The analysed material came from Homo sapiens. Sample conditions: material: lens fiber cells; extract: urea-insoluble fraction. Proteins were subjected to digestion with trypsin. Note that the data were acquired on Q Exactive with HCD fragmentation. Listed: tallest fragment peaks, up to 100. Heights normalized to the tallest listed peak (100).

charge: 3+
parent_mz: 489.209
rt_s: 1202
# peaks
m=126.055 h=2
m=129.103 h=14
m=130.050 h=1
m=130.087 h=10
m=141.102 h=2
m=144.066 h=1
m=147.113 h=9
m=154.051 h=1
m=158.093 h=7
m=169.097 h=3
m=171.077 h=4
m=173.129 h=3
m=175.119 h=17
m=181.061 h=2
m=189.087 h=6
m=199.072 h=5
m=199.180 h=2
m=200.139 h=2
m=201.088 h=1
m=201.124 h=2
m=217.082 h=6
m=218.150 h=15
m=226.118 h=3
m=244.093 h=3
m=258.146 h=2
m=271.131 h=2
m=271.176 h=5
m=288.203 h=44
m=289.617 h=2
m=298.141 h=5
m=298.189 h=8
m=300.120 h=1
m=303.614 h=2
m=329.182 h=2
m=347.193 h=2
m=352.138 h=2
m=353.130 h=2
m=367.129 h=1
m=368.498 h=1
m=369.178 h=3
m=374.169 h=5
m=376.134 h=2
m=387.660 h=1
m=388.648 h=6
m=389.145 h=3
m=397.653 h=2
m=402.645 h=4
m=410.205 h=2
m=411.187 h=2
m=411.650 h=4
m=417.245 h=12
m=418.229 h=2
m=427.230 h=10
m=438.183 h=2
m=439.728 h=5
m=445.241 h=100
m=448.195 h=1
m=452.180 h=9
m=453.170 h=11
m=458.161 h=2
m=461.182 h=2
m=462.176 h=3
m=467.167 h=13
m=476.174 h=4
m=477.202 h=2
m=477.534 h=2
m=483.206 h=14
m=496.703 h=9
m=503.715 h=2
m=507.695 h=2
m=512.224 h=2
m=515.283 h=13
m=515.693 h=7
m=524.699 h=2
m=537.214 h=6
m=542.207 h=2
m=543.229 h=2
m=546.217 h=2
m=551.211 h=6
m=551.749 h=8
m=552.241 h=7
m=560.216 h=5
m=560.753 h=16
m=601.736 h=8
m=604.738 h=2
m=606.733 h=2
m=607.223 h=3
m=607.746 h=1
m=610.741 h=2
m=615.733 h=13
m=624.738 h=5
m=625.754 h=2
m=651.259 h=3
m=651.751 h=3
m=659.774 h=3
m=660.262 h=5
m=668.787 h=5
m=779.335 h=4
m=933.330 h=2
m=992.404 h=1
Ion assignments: y1+ (147.113) | y2+ (218.150) | y3+ (347.193) | y4+ (418.229) | y5+ (515.283) | y5++ (258.146) | y9++ (448.195) | y10++ (512.224) | y11++ (560.753) | y11+++ (374.169) | y13++ (668.787) | b2+ (217.082) | y1-H2O+ (129.103) | y1-NH3+ (130.087) | y2-H2O+ (200.139) | y2-NH3+ (201.124) | y3-H2O+ (329.182) | y10-NH3++ (503.715) | y11-H2O++ (551.749) | y11-NH3++ (552.241) | b2-H2O+ (199.072) | b9-H2O+ (933.330) | a2+ (189.087) | precursor-H2O+++ (483.206) | internal PAE (298.141) | internal PAEA (369.178)
Candidates: {"ESEPQAAAEPAEAK plus a calcium ion in place of two protons (+37.947 Da), site not determined": "good"}